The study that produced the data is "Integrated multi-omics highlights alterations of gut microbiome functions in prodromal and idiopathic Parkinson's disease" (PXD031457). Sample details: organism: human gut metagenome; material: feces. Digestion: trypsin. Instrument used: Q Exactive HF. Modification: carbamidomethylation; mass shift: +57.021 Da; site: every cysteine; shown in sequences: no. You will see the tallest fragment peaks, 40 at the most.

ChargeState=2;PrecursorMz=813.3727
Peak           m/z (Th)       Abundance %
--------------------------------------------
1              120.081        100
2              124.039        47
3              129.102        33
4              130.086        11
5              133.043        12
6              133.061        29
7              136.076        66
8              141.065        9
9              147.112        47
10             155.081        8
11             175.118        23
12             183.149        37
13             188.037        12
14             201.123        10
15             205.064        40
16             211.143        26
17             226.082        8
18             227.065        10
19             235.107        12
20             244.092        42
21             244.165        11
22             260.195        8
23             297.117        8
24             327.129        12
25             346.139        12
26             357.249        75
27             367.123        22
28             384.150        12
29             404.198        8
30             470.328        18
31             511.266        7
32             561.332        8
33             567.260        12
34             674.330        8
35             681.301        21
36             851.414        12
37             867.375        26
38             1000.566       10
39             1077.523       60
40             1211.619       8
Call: DQTGFPLWNYCPK (99%)
Modifications: only the fixed ones | Theoretical neutral mass: 1624.7344 Da | Matched intensity: 61% | Backbone bonds with an ion: 8 of 12 | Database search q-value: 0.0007 | Measured neutral mass: 1624.731 Da | Order not fixed by the main ion series: D1-Q2, T3-F5, P6-L7
Annotation: 147.112 = y1, 244.165 = y2, 404.198 = y3, 567.260 = y4, 681.301 = y5, 867.375 = y6, 1077.523 = y8, 244.092 = b2, 129.102 = y1-H2O, 130.086 = y1-NH3, 226.082 = b2-H2O, 227.065 = b2-NH3, 327.129 = b3-H2O, 384.150 = b4-H2O, 183.149 = int. PL-CO, 211.143 = int. PL, 511.266 = int. PLWN, 674.330 = int. PLWNY, 120.081 = imm. F, 133.043 = imm. C(cam), 136.076 = imm. Y